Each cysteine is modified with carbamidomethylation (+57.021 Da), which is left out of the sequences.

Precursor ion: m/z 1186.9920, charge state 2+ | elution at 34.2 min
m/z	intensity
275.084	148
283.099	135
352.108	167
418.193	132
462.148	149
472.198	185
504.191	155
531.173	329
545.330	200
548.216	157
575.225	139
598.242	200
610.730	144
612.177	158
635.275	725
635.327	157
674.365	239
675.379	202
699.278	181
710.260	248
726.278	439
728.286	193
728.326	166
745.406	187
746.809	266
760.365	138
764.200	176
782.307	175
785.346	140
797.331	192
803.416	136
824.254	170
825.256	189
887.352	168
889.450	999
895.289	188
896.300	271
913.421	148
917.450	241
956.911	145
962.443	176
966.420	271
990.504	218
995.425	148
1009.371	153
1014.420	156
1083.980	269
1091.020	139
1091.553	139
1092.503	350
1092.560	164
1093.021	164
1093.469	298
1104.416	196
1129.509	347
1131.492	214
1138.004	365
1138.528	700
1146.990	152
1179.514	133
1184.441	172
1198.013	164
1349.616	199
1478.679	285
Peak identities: 545.330 (y5); 674.365 (y6 +E); 745.406 (y7 +A); 889.450 (y9 +GS); 990.504 (y10 +T); 1091.553 (y11 +T); 1349.616 (y13 +EE); 1478.679 (y14 +E); 956.911 (y18++); 824.254 (b7); 895.289 (b8 +A); 283.099 (b3-H2O); 726.278 (b7-H3PO4); 797.331 (b8-H3PO4); 1184.441 (b11-H3PO4); 1138.004 (parent-H3PO4++); 1092.560 (y11 13C)
Top hit: ADNCS[Phospho]PVAEEETTGSAESTLPK (confidence 90%)
Mods: phosphorylation on S5
Calculated mass: 2371.9727 Da
Precursor mass error: -1.4 ppm
Matched intensity: 31%
Bonds covered: 10 of 21
From protein: Protein TANC1 (TANC1, Q9C0D5)
Protein positions: 266-287

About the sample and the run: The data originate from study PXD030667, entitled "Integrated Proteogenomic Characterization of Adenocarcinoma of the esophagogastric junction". The sample was taken from Homo sapiens. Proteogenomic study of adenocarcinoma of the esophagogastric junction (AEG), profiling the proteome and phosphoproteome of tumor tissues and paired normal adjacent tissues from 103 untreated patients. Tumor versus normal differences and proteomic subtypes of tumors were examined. Digestion of the proteins employed trypsin. Measurements were performed with autoflex as the instrument.